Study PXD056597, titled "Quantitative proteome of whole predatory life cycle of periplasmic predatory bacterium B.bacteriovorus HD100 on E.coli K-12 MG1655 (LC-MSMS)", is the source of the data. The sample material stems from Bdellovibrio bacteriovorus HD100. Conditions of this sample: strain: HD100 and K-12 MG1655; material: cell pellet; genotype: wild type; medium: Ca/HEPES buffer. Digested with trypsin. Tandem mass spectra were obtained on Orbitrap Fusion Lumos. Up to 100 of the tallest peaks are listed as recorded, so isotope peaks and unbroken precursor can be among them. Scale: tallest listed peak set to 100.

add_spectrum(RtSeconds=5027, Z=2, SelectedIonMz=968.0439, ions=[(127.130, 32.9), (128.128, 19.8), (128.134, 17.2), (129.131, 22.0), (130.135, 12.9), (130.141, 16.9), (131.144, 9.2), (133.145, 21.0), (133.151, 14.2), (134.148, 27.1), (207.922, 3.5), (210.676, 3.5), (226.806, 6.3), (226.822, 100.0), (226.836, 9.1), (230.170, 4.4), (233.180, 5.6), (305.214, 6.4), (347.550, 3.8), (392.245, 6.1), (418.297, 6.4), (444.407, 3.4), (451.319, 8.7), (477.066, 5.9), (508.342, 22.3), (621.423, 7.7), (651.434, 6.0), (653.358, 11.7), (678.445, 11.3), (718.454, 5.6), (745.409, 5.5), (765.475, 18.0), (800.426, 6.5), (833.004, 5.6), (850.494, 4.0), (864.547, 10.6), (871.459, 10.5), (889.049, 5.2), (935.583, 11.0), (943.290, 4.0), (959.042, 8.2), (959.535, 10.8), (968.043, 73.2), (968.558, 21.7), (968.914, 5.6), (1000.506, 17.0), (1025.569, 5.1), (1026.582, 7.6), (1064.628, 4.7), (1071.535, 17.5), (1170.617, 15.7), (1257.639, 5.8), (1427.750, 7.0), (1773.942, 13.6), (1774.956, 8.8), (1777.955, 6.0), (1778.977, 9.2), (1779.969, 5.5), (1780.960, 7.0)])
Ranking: {"[TMTpro]-SFNFAEAVSGIGK[TMTpro]": "99%"}
Error: -1.3 ppm
Matched intensity: 64%
Organism: Bdellovibrio bacteriovorus
Order not shown by the fragments: F2-N3
Peaks accounted for: 127.13 is tag reporter; 128.13 is tag reporter; 128.13 is tag reporter; 129.13 is tag reporter; 130.14 is tag reporter; 130.14 is tag reporter; 131.14 is tag reporter; 133.15 is tag reporter; 133.15 is tag reporter; 134.15 is tag reporter; 305.21 is cleaved tag; 392.25 is b1; 451.32 is y1; 508.34 is y2; 621.42 is y3; 653.36 is b3; 678.45 is y4; 765.48 is y5; 800.43 is b4; 864.55 is y6; 871.46 is b5; 935.58 is y7; 959.04 is precursor-H2O++; 959.54 is precursor-NH3++; 968.04 is precursor++; 1000.51 is b6; 1064.63 is y8; 1071.54 is b7; 1170.62 is b8; 1257.64 is b9; 1427.75 is b11